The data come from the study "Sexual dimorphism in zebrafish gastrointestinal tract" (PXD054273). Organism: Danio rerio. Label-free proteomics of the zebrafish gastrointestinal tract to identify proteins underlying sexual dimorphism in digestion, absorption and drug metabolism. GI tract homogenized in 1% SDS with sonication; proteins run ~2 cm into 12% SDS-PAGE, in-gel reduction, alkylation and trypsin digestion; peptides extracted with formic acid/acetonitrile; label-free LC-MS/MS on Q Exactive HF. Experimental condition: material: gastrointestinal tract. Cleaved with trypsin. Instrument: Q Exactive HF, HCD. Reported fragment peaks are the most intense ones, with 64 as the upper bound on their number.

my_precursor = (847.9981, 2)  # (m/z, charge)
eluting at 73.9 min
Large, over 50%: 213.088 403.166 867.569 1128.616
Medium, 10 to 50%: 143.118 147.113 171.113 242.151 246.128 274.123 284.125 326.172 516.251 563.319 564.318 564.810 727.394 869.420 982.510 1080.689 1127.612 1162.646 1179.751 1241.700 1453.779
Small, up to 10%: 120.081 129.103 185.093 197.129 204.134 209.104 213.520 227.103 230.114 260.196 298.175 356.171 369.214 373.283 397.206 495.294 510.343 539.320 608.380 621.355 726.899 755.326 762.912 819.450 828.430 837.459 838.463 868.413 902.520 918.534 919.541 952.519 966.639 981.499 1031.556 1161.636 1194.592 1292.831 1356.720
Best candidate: C(+57.02)LEIVNVPGLNIILK, almost certain, 99%
Mods: carbamidomethylation on C1; Theoretical neutral mass: 1693.9801 Da; Bonds covered: 10 of 14; Protein: Interferon-induced protein with tetratricopeptide repeats 15 (ifit15, A0A8M1P5X8); Protein positions: 239-253; Measured neutral mass: 1693.982 Da; Order taken from the database: C1-L2, P8-G9, L10-I12
Explained peaks:
mz,ion
129.10,y1-H2O
147.11,y1
246.13,a2
260.20,y2
274.12,b2
373.28,y3
403.17,b3
495.29,int(PGLNI)
516.25,b4
608.38,int(PGLNII)
828.43,b7
867.57,y8
966.64,y9
982.51,b9
1080.69,y10
1179.75,y11
1292.83,y12